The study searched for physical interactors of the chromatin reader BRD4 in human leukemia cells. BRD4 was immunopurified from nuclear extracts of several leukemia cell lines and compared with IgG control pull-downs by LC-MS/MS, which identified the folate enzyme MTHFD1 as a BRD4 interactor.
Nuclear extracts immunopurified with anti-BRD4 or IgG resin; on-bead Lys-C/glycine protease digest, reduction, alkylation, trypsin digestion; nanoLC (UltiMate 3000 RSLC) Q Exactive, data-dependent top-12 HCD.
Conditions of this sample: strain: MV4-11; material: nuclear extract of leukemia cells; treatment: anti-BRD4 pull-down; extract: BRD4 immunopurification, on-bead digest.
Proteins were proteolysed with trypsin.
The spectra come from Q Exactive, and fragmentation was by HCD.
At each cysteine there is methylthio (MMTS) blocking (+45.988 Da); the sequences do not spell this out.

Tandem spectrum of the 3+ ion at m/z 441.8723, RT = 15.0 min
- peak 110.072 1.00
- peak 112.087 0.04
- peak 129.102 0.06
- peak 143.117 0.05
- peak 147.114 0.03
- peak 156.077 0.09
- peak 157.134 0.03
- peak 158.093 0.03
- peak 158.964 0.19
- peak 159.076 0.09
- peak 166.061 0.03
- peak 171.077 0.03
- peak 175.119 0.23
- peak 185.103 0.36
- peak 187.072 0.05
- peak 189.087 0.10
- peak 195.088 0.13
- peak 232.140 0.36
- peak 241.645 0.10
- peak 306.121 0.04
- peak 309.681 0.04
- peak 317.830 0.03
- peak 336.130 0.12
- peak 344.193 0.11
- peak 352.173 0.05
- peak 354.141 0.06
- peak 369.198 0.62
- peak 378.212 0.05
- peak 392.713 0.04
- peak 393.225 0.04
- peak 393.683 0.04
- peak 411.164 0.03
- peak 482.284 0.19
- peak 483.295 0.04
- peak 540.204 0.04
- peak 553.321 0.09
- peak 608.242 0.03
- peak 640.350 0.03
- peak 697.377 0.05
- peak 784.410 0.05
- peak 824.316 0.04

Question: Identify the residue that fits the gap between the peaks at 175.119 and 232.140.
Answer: A difference of 57.021 is observed; it matches glycine (G), residue mass 57.021.

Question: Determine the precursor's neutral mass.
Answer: Neutral mass = 3 × (m/z − 1.00728) = 1322.595 Da.

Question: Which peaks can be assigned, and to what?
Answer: 110.07 is immonium H, 369.20 is y(3), 185.10 is y(3)^2+, 232.14 is y(2), 175.12 is y(1), 482.28 is y(4), 195.09 is internal-HG, 336.13 is b(3)-18, 241.65 is y(4)^2+, 189.09 is a(2), 553.32 is y(5), 159.08 is internal-SA, 354.14 is b(3), 187.07 is internal-GE, 352.17 is y(3)-17, 784.41 is y(8), 697.38 is y(7), 824.32 is b(9)-18, 392.71 is y(8)^2+, 540.20 is b(5), 112.09 is immonium R-17, 640.35 is y(6), 411.16 is b(4), 158.09 is y(1)-17

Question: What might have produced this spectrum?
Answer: SQ[Deamidated]HGESGSAIHGR (98%)